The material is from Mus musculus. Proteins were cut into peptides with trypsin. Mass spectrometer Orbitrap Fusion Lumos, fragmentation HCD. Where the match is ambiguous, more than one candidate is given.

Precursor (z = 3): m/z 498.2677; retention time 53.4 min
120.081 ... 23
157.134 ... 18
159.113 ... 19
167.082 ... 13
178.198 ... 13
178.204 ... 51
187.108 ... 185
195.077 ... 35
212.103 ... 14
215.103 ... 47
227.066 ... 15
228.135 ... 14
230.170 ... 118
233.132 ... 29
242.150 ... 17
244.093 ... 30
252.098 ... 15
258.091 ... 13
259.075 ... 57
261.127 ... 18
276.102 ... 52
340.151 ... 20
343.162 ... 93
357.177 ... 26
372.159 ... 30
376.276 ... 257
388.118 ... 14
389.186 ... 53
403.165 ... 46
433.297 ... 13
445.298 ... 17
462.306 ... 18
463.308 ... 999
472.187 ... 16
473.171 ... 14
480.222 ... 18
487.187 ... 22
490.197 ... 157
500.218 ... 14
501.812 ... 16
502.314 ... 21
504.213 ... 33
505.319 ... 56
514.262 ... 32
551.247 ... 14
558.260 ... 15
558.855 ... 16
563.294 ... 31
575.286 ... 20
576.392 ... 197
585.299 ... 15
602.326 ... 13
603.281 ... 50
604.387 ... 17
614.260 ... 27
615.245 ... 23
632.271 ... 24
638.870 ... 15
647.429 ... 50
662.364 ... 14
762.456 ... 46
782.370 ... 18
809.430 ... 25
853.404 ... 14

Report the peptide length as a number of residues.
11 residues in total.

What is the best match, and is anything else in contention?
DVQM(+15.99)LQDAISK(+229.16), very high, 99%

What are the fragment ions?
376.28 = y1; 463.31 = y2; 576.39 = y3; 647.43 = y4; 762.46 = y5; 215.10 = b2; 343.16 = b3; 490.20 = b4; 603.28 = b5; 445.30 = y2-H2O; 472.19 = b4-H2O; 473.17 = b4-NH3; 782.37 = b7-CH4SO; 853.40 = b8-CH4SO; 187.11 = a2; 575.29 = a5; 228.14 = int(VQ); 233.13 = int(M(+15.99)L-CO); 242.15 = int(LQ); 244.09 = int(QD); 261.13 = int(M(+15.99)L); 276.10 = int(QM(+15.99)); 357.18 = int(LQD); 389.19 = int(QM(+15.99)L); 504.21 = int(M(+15.99)LQD); 230.17 = whole tag